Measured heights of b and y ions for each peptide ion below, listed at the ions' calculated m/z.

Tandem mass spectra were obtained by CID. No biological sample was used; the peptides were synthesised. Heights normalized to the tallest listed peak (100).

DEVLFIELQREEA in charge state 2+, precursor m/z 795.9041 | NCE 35
245.077	3	b2
344.145	9	b3
348.140	3	y3
457.229	9	b4
494.259	1	y8++
504.241	24	y4
567.793	1	y9++
604.298	13	b5
622.338	30	b10++
624.335	1	y10++
632.300	14	y5
673.869	2	y11++
686.859	41	b11++
717.382	19	b6
745.384	11	y6
751.380	100	b12++
846.424	16	b7
874.427	20	y7
959.508	25	b8
987.511	14	y8
1087.567	22	b9
1134.579	10	y9
1243.668	28	b10
1247.663	4	y10
1346.731	1	y11
1372.711	21	b11
1501.753	1	b12

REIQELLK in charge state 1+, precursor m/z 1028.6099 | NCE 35
286.151	2	b2
373.281	2	y3
399.235	6	b3
502.324	5	y4
527.294	17	b4
630.382	5	y5
656.336	100	b5
743.466	21	y6
769.420	44	b6
872.509	26	y7
882.504	99	b7

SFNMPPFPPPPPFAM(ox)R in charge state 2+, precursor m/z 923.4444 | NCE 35
322.154	1	y2
349.151	3	b3
393.191	1	y3
464.739	2	y8++
480.191	3	b4
513.266	4	y9++
540.260	2	y4
577.244	3	b5
586.800	2	y10++
635.326	2	y11++
637.313	2	y5
674.297	2	b6
683.852	89	y12++
734.365	5	y6
749.373	11	y13++
806.394	4	y14++
821.365	66	b7
831.418	8	y7
918.418	1	b8
928.471	2	y8
1015.471	4	b9
1025.524	100	y9
1112.523	3	b10
1172.592	3	y10
1209.576	1	b11
1269.645	9	y11
1306.629	1	b12
1366.698	21	y12
1453.697	1	b13
1497.738	1	y13
1524.734	2	b14
1671.770	3	b15

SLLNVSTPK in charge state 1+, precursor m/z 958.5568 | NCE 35
314.207	6	b3
345.213	32	y3
428.250	32	b4
432.245	56	y4
527.319	100	b5
531.314	31	y5
614.351	11	b6
645.357	56	y6
715.398	75	b7
758.441	45	y7
812.451	9	b8
871.525	4	y8

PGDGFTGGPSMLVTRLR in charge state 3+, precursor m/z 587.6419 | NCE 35
175.119	2	y1
222.656	1	y3++
270.108	15	b3
273.180	1	y4++
288.203	2	y2
322.714	1	y5++
327.130	6	b4
379.256	2	y6++
444.304	2	y3
474.198	12	b5
488.292	2	y8++
536.818	8	y9++
565.329	23	y10++
593.840	12	y11++
632.267	2	b7
644.364	63	y12++
644.420	63	y5
689.289	3	b8
717.898	32	y13++
737.361	7	b15++
746.409	64	y14++
757.504	8	y6
786.342	2	b9
793.903	4	b16++
803.922	55	y15++
832.433	100	y16++
873.374	1	b10
888.545	1	y7
975.577	2	y8
1004.414	1	b11
1072.630	1	y9
1117.498	1	b12
1216.567	1	b13
1317.614	1	b14

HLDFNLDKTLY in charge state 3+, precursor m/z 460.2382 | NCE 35
182.081	35	y1
251.150	1	b2
257.126	1	b4++
295.165	5	y2
314.148	5	b5++
320.171	1	y5++
366.177	2	b3
370.690	17	b6++
376.713	8	y6++
396.213	1	y3
428.203	3	b7++
433.735	2	y7++
507.269	1	y8++
513.246	3	b4
524.308	6	y4
542.775	12	b9++
599.317	100	b10++
621.324	1	y10++
627.289	18	b5
639.335	27	y5
740.373	1	b6
752.419	5	y6
855.400	1	b7
1084.542	1	b9